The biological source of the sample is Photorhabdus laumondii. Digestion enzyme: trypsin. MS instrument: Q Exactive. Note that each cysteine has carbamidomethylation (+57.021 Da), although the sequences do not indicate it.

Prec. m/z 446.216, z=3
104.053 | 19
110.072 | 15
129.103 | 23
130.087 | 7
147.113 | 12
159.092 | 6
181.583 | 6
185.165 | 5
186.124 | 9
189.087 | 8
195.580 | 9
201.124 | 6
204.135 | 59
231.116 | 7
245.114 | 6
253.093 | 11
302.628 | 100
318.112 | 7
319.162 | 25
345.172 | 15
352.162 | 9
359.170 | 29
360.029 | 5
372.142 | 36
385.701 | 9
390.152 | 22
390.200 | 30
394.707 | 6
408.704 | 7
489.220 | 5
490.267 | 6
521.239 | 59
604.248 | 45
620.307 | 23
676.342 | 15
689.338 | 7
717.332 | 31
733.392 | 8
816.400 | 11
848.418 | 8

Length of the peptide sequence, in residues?
The peptide has 12 residues.

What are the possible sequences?
HDHVDLVMADGK 99%

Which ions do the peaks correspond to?
- 302.628: b5 2+
- 521.239: y5
- 204.135: y2
- 604.248: b5
- 372.142: b3-H2O
- 717.332: b6
- 390.200: y4
- 359.170: b6 2+
- 319.162: y3
- 129.103: y1-H2O
- 620.307: y6
- 390.152: b3
- 104.053: imm M
- 110.072: imm H
- 147.113: y1
- 253.093: b2
- 816.400: b7
- 186.124: y2-H2O
- 352.162: int DHV
- 195.580: b3 2+
- 848.418: y8
- 733.392: y7
- 408.704: b7 2+
- 130.087: y1-NH3
- 689.338: a6
- 318.112: int MAD
- 231.116: int VM
- 245.114: b4 2+
- 489.220: b4

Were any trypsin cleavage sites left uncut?
No, none.

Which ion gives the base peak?
Peak m/z 302.628 -> b5 2+: the first 5 residues (HDHVD), charge 2+.

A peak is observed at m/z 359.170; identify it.
m/z 359.170 corresponds to b6 2+, i.e. the first 6 residues (HDHVDL), charge 2+.

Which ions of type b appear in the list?
b2, b3, b4, b5, b6 and b7.